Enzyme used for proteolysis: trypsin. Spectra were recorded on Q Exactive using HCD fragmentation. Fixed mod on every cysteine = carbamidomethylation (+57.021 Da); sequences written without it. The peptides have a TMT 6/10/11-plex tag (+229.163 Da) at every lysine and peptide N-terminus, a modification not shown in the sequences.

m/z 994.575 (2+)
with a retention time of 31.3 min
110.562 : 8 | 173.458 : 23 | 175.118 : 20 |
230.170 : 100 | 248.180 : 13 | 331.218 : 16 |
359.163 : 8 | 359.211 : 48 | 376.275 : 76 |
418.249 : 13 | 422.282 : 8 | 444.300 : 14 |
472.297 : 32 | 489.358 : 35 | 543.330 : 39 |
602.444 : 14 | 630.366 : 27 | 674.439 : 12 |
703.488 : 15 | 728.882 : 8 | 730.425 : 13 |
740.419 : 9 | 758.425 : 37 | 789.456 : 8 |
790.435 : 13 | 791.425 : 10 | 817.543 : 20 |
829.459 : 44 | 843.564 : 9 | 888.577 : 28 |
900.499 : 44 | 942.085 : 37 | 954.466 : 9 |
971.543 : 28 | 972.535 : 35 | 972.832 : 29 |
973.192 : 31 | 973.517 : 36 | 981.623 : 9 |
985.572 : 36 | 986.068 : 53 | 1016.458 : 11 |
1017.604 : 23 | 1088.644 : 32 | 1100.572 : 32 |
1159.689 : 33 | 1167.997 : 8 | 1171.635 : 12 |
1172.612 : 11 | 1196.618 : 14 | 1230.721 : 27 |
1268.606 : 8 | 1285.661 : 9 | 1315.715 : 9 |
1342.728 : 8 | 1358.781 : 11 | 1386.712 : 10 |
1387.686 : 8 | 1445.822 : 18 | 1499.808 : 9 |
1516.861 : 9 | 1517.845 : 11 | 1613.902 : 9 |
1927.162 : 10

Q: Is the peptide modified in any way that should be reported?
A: None.

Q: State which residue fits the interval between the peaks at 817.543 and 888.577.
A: The peaks are 71.034 apart, matching alanine (A) with residue mass 71.037.

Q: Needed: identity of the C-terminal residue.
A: Lysine, K.

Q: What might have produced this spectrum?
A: ELASQAAAEANTLLK (0.99)

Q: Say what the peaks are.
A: {"y1": 376.275, "y2": 489.358, "y3": 602.444, "y4": 703.488, "y5": 817.543, "y6": 888.577, "y7": 1017.604, "y8": 1088.644, "y9": 1159.689, "y10": 1230.721, "y11": 1358.781, "y12": 1445.822, "y13": 1516.861, "b1": 359.211, "b2": 472.297, "b3": 543.330, "b4": 630.366, "b5": 758.425, "b6": 829.459, "b7": 900.499, "b8": 971.543, "b9": 1100.572, "b10": 1171.635, "b11": 1285.661, "b12": 1386.712, "b13": 1499.808, "b5-H2O": 740.419, "a1": 331.218, "a2": 444.300, "a5": 730.425, "p-H2O^2+": 985.572, "p-NH3^2+": 986.068, "cleaved tag": 230.170}